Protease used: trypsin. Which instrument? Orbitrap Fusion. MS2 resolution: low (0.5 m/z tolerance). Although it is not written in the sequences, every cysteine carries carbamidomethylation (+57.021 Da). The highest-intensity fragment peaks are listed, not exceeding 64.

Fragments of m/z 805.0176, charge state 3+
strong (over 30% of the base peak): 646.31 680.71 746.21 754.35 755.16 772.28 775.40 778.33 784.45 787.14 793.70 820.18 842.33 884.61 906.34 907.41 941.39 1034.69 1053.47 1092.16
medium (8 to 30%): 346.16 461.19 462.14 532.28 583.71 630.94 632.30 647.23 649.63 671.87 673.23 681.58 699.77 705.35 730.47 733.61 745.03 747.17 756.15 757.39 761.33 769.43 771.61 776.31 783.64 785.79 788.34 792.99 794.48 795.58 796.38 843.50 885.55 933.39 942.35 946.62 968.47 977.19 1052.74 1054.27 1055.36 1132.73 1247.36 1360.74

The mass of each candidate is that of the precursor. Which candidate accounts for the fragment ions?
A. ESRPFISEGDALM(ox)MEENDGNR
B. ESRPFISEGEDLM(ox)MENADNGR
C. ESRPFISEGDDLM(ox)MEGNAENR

Answer: B
Count of matched b and y ions: 8 for A, 22 for B and 7 for C.

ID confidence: secure, 98%
Identified fragments:
346.16	y3+
461.19	y4+
532.28	y5+
583.71	y10++
632.30	y11-H2O++
646.31	y6+
647.23	y6+ M+1
671.87	b12-H2O++
680.71	b12++
730.47	b6+
754.35	b13++
775.40	y7+
776.31	y7+ M+1
820.18	b14++
842.33	y15++
884.61	b15++
906.34	y8+
907.41	y8+ M+1
941.39	b16++
946.62	b8+
977.19	b17++
1034.69	b18++
1053.47	y9+
1360.74	b12+